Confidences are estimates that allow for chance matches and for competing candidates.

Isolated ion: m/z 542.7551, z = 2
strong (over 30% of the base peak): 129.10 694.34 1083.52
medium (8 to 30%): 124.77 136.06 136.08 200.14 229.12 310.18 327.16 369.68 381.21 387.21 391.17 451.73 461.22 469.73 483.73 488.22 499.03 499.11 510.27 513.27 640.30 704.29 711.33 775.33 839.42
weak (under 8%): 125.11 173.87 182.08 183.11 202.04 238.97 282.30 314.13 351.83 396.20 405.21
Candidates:
- KM[Oxidation]DPTDAKY, 99%
Elemental formula: C46H73N11O17S | Explained intensity: 41% | Bond coverage: 5 of 8 | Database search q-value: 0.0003 | From protein: Hsp90 co-chaperone Cdc37 (CDC37, Q16543) | Species: Homo sapiens
Fragment assignments: 182.08 = y1 | 310.18 = y2 | 381.21 = y3 | 694.34 = y6 | 391.17 = b3 | 488.22 = b4 | 704.29 = b6 | 775.33 = b7 | 327.16 = b3-CH4SO | 640.30 = b6-CH4SO | 711.33 = b7-CH4SO | 314.13 = int DPT | 513.27 = int PTDAK | 136.08 = immonium Y

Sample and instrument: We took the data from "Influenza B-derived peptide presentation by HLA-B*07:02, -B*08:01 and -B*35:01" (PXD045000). The sample derives from Homo sapiens. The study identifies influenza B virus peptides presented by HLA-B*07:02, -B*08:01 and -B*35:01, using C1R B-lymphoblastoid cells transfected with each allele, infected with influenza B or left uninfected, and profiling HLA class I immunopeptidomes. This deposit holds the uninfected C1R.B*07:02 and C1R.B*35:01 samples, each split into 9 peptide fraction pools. Sample conditions: strain: C1R.B*35:01; material: B-lymphoblastoid cells; genotype: transfected with HLA-B*35:01; treatment: uninfected; extract: HLA class I peptides immunopurified with W6/32 antibody; fraction: pool 8. The peptides were analyzed without enzymatic digestion. Acquired on Q Exactive.